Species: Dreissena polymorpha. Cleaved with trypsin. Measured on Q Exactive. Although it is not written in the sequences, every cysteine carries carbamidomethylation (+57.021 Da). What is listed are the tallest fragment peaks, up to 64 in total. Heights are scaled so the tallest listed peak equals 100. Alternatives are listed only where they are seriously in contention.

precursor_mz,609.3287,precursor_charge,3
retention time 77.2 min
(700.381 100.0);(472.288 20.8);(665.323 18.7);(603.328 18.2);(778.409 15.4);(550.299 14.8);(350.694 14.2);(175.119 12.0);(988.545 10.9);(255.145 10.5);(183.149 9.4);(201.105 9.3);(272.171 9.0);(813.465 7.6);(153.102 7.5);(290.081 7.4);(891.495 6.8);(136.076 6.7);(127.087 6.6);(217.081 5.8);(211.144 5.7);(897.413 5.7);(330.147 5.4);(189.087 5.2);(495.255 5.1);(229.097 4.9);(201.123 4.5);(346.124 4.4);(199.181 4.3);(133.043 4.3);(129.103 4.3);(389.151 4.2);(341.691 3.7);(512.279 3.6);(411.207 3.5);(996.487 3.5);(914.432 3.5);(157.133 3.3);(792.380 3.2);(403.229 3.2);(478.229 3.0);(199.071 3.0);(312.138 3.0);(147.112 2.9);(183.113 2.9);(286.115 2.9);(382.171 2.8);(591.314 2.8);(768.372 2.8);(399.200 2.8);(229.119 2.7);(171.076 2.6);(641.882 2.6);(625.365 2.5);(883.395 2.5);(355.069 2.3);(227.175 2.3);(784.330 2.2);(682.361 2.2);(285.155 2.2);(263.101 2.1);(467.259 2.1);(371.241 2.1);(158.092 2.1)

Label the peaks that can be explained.
* 175.119 = y1 +R
* 272.171 = y2 +P
* 371.241 = y3 +V
* 472.288 = y4 +T
* 603.328 = y5 +M
* 700.381 = y6 +P
* 350.694 = y6^2+
* 813.465 = y7 +I
* 227.175 = b2 +LL
* 512.279 = b5 +NNG
* 625.365 = b6 +L
* 914.432 = b8 +CE
* 158.092 = y1-17
* 255.145 = y2-17
* 341.691 = y6-18^2+
* 495.255 = b5-17
* 768.372 = b7-17
* 897.413 = b8-17
* 996.487 = b9-17
* 199.181 = a2
* 183.113 = internal TV-18
* 183.149 = internal IP-28
* 201.123 = internal TV
* 211.144 = internal IP
* 229.119 = internal EV
* 285.155 = internal NGL
* 286.115 = internal NNG
* 290.081 = internal CE
* 312.138 = internal PMT-18
* 330.147 = internal PMT
* 389.151 = internal CEV
* 399.200 = internal LNNG
* 133.043 = immonium C(cam)

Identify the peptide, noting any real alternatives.
1. LLNNGLCEVIPMTVPR [confident]